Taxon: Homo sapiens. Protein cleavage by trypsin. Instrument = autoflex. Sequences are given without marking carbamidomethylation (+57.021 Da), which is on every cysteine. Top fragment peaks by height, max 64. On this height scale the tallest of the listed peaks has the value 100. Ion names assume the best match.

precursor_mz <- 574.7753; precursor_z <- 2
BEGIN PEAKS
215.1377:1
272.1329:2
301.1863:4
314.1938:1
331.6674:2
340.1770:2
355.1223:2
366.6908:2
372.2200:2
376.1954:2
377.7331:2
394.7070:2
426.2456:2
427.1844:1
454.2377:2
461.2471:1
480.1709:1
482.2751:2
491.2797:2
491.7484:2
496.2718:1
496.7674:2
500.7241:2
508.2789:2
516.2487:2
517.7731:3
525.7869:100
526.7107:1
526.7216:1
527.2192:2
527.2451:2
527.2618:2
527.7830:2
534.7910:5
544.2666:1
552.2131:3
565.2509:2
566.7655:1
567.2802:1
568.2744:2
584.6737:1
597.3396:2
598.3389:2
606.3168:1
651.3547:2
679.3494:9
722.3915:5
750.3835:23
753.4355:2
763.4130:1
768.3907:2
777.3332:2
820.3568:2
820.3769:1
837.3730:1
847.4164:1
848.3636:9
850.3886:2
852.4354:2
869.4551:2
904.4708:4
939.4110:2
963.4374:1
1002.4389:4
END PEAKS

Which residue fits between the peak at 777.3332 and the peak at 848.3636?
The gap amounts to 71.0304; the matching residue is alanine (A) at residue mass 71.0371.

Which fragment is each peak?
301.1863 y3 +PGK; 372.2200 y4 +A; 597.3396 y6 +PQ; 753.4355 y7 +R; 491.2797 y9^2 +LD; 552.2131 b4; 777.3332 b6 +PQ; 848.3636 b7 +A; 1002.4389 b9 +PG; 482.2751 y9-H2O^2; 454.2377 b4-H3PO4; 679.3494 b6-H3PO4; 340.1770 b6-H3PO4^2; 750.3835 b7-H3PO4; 904.4708 b9-H3PO4; 525.7869 parent-H3PO4^2; 272.1329 internal DR

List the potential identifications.
S[Phospho]LDRPQAPGK
How sure: very high, 99%

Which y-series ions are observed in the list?
y3, y4, y6, y7 and y9.

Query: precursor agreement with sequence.
The error is -2.3 ppm relative to the theoretical m/z of 574.7766.

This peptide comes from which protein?
Protein BNIP5 (BNIP5, P0C671), residues 18 to 27.